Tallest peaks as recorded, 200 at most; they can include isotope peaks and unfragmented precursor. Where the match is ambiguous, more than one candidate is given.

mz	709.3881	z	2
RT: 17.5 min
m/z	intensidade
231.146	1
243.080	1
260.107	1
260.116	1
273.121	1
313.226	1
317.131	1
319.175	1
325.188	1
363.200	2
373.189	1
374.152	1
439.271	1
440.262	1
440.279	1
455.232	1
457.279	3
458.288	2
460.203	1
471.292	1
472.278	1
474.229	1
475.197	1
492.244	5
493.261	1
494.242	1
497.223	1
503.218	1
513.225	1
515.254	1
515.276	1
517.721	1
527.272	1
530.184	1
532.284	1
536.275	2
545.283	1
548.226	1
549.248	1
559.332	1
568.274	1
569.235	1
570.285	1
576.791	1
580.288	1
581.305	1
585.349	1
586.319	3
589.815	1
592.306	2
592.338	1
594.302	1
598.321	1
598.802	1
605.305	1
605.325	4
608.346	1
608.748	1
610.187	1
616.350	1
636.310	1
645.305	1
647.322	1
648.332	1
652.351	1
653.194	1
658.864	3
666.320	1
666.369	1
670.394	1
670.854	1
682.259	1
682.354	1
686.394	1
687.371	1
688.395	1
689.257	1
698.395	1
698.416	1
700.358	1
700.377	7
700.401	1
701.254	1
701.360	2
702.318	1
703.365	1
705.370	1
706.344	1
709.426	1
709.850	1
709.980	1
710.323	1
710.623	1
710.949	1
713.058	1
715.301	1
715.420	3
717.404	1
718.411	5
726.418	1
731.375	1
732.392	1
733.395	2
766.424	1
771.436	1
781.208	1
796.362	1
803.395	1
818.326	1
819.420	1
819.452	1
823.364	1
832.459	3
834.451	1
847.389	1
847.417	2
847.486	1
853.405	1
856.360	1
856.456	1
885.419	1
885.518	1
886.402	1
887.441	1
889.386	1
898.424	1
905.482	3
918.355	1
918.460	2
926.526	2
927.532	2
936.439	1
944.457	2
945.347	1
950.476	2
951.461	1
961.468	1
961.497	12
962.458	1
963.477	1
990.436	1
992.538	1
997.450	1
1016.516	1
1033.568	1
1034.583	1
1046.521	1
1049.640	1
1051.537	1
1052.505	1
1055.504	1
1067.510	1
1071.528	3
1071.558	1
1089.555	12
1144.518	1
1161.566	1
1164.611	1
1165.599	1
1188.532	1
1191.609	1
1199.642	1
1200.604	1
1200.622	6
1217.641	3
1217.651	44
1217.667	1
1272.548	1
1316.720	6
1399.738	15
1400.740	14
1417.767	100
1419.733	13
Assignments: 363.200 is y3 +STR, 492.244 is y4 +E, 605.325 is y5 +I, 718.411 is y6 +L, 832.459 is y7 +N, 961.497 is y8 +E, 1089.555 is y9 +Q, 545.283 is y9++, 1217.651 is y10 +K, 1316.720 is y11 +V, 658.864 is y11++, 457.279 is b4, 586.319 is b5 +E, 700.358 is b6 +N, 926.526 is b8 +LI, 474.229 is y4-H2O, 700.401 is y6-H2O, 944.457 is y8-NH3, 1071.558 is y9-H2O, 536.275 is y9-H2O++, 1199.642 is y10-H2O, 1200.622 is y10-NH3, 439.271 is b4-H2O, 682.354 is b6-H2O, 700.377 is precursor-H2O++, 1417.767 is precursor, 927.532 is b8 13C
Assignment: TVKQENLIESTR
Probability correct: 0.99
Also possible: none in contention
Mods: none | Formula: C59H104N18O22 | Monoisotopic mass: 1416.7573 Da | Error: +3.1 ppm | Explained intensity: 59% | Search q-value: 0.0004 | Residues the ladder does not order: S10-R12

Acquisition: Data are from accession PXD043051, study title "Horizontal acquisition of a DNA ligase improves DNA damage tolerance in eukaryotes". Taxon: Adineta vaga. Cleaved with trypsin. The spectra were recorded on timsTOF Pro.